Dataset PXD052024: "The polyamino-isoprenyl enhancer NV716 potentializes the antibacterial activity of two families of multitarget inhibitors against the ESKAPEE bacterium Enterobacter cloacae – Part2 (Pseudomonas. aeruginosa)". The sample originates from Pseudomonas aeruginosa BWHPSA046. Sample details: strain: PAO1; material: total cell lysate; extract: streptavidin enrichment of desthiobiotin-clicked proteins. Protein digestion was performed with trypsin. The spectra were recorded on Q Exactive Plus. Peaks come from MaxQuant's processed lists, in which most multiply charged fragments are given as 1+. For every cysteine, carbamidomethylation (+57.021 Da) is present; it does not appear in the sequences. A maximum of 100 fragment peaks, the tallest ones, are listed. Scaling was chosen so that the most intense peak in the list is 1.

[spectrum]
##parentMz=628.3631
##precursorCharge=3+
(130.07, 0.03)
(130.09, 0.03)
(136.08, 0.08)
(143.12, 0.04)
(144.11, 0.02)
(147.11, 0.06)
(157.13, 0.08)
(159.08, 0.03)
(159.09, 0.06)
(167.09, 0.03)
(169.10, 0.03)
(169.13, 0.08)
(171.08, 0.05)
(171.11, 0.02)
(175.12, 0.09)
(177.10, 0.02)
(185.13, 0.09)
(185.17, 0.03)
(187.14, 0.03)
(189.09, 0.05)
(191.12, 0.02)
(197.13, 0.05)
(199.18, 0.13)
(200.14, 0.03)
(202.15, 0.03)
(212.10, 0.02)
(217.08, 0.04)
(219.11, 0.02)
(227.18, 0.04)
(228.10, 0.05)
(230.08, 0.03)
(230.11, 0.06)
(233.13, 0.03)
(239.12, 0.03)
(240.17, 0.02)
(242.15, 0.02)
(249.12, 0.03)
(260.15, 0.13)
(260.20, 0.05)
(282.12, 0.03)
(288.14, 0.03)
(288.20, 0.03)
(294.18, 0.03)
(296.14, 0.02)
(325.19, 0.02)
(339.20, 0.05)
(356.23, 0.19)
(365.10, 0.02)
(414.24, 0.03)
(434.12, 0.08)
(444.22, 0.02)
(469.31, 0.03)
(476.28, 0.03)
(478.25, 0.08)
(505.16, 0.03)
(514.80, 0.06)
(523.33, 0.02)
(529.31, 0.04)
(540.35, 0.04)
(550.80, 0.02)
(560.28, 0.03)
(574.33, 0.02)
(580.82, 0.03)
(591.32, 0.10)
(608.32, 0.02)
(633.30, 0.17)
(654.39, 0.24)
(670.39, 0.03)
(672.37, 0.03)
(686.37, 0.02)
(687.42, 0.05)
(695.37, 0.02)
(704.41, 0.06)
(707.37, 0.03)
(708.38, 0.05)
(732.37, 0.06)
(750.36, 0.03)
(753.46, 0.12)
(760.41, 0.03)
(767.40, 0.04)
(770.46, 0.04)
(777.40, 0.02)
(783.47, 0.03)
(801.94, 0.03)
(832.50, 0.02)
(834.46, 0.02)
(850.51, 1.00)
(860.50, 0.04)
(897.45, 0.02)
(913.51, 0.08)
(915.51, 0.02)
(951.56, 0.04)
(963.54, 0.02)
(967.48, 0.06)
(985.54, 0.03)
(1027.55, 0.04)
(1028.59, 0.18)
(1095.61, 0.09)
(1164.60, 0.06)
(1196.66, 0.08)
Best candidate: IAK[Carbamyl]IAFTGSTPVGSHILK [0.85] or other [0.15]
Formula: C86H143N23O24
Calculated mass: 1882.0676 Da
Mass error: -0.1 ppm
Explained intensity: 54%
Bond coverage: 13 of 17
Precursor neutral mass: 1882.067 Da
Labelled peaks:
y1: 147.11
y2: 260.20
y3(2+): 187.14
y6: 654.39
y7: 753.46
y8: 850.51
y9: 951.56
y9(2+): 476.28
y11: 1095.61
y12: 1196.66
y13(2+): 672.37
b2: 185.13
b3: 356.23
b4: 469.31
b5: 540.35
b6: 687.42
y1-NH3: 130.09
y8-H2O: 832.50
b3-NH3: 339.20
b5-NH3: 523.33
b6-NH3: 670.39
b7-H2O: 770.46
b8-H2O(2+): 414.24
a2: 157.13
int TG: 159.08
int PV-CO: 169.13
int ST-H2O: 171.08
int ST: 189.09
int AF-CO: 191.12
int PV: 197.13
int IL-CO: 199.18
int AF: 219.11
int IL: 227.18
int FT: 249.12
int GSH: 282.12
int PVGSHI: 591.32